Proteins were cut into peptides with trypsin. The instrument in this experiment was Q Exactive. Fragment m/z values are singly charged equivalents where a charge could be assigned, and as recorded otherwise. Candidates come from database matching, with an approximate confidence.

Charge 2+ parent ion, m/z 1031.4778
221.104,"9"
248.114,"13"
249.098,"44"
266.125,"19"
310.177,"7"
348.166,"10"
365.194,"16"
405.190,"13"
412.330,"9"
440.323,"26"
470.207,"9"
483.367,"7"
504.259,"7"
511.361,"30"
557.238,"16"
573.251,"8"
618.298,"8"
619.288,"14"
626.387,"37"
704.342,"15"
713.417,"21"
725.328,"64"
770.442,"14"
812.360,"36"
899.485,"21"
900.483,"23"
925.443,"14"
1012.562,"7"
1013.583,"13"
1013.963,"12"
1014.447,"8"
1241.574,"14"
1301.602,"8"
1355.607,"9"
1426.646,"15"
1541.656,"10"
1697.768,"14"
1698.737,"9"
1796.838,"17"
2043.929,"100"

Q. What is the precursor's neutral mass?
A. Result 2060.941 Da; calc: (m/z − 1.00728) × 2.

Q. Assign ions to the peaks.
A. 310.177 -> y2 +YK; 470.207 -> y3 +C(+57.02); 557.238 -> y4 +S; 725.328 -> y6 +PA; 812.360 -> y7 +S; 925.443 -> y8 +L; 1241.574 -> y11 +GC(+57.02)V; 1355.607 -> y12 +N; 1426.646 -> y13 +A; 1541.656 -> y14 +D; 1697.768 -> y16 +GV; 1796.838 -> y17 +V; 266.125 -> b2 +QH; 365.194 -> b3 +V; 248.114 -> b2-H2O; 249.098 -> b2-NH3; 348.166 -> b3-NH3; 405.190 -> b4-NH3; 504.259 -> b5-NH3; 618.298 -> b6-H2O; 619.288 -> b6-NH3

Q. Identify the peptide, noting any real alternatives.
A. QHVGVDANGC(+57.02)VLSPASC(+57.02)YK, very strong

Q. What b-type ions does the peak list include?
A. b2 and b3.

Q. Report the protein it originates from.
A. Tudor domain-containing protein (NEMVEDRAFT_v1g248415, A7T0X8), residues 593 to 611.

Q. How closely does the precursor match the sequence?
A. Theoretical m/z 1031.4777; mass error +0.1 ppm.